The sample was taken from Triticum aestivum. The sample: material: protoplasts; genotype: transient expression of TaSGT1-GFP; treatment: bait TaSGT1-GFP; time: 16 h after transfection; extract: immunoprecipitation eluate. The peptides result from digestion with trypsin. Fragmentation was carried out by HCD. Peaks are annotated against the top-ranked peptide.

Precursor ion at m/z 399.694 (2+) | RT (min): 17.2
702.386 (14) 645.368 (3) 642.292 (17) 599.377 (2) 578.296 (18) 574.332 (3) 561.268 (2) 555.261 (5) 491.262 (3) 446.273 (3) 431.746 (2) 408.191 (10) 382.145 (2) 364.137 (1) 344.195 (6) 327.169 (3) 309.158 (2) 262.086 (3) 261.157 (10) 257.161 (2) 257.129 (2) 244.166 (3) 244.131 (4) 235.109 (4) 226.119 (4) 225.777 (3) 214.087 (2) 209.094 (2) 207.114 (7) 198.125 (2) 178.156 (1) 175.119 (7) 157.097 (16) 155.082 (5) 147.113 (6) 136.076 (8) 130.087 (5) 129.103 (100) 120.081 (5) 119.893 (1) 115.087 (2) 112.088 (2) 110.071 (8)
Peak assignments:
| m/z | ion |
|---|---|
| 120.08 | immonium F |
| 129.10 | a2 |
| 130.09 | y1-NH3 |
| 147.11 | y1 |
| 157.10 | b2 |
| 207.11 | int SF-CO |
| 226.12 | b3-H2O |
| 235.11 | int SF |
| 244.13 | b3 |
| 261.16 | y2 |
| 262.09 | int M[Oxidation]N |
| 344.20 | y3-CH4SO |
| 382.15 | int SFM[Oxidation] |
| 408.19 | y3 |
| 491.26 | y4-CH4SO |
| 555.26 | y4 |
| 578.30 | y5-CH4SO |
| 642.29 | y5 |
Peptide: GVSFM[Oxidation]NK [secure]
Modifications: oxidation on M5; Formula: C34H55N9O11S; Calculated monoisotopic mass: 797.3742 Da; Intensity explained: 72%; Bonds covered: 5 of 6; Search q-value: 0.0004; Measured neutral mass: 797.373 Da; Order not shown by the fragments: G1-V2